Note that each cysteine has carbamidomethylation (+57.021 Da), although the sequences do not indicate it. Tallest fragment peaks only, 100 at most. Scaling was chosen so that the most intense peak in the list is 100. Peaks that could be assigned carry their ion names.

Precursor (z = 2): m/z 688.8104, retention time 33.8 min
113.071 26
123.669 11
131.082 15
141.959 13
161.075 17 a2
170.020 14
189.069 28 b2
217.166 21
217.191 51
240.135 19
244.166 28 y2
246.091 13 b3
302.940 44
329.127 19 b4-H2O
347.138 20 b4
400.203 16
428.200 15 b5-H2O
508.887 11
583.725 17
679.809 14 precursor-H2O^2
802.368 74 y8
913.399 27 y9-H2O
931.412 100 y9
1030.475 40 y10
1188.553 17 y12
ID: GMGTVEGGDQSNPK
Chance of being right: 90%
Formula: C54H89N17O23S
Calculated monoisotopic mass: 1375.6038 Da
Precursor error: +1.8 ppm
Share of listed intensity explained: 61%
Protein match: Treacle protein (TCOF1, Q13428)
Location: 1424-1437
Neutral mass: 1375.606 Da
Order taken from the database: G1-M2, G7-N12, P13-K14

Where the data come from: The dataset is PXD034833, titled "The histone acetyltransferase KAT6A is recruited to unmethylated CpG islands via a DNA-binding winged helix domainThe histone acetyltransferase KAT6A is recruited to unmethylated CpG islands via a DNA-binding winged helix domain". organism=Homo sapiens. Recorded for this sample: strain: HEK293; material: cells; extract: FLAG immunoprecipitation. The protease used was trypsin. Fragmentation: HCD; instrument: Q Exactive HF.